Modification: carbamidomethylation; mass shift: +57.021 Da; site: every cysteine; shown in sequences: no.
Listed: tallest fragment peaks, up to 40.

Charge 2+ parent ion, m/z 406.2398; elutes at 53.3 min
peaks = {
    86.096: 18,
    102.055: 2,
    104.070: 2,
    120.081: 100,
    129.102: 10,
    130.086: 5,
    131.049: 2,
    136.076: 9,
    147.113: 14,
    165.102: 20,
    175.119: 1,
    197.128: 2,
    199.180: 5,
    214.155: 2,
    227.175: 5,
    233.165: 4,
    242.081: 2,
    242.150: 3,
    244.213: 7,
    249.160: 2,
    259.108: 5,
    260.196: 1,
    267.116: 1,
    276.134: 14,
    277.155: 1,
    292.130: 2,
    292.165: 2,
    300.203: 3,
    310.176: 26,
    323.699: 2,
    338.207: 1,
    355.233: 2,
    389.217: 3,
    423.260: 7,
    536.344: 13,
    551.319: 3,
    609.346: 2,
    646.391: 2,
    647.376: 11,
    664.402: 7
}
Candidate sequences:
- GAFLLYK - 95%
Share of listed intensity explained: 72% | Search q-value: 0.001 | Protein's organism: Entamoeba histolytica
Marked peaks:
86.096 Imm-L/I
120.081 Imm-F
129.102 y1-H2O
130.086 y1-NH3
136.076 Imm-Y
147.113 y1
199.180 internal-LL-CO
227.175 internal-LL
249.160 internal-LY-CO
276.134 b3
277.155 internal-LY
292.165 y2-H2O
310.176 y2
389.217 b4
423.260 y3
536.344 y4

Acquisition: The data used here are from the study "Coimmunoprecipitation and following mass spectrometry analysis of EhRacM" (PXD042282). The sample derives from Entamoeba histolytica HM-1:IMSS. Sample conditions: strain: HM-1:IMSS; material: trophozoites; genotype: empty vector (pEhEx-HA mock); treatment: DSP crosslinking; medium: BIS medium; extract: anti-HA co-immunoprecipitation eluate. Enzymatic digestion was performed using trypsin. Which instrument? Orbitrap Fusion Lumos.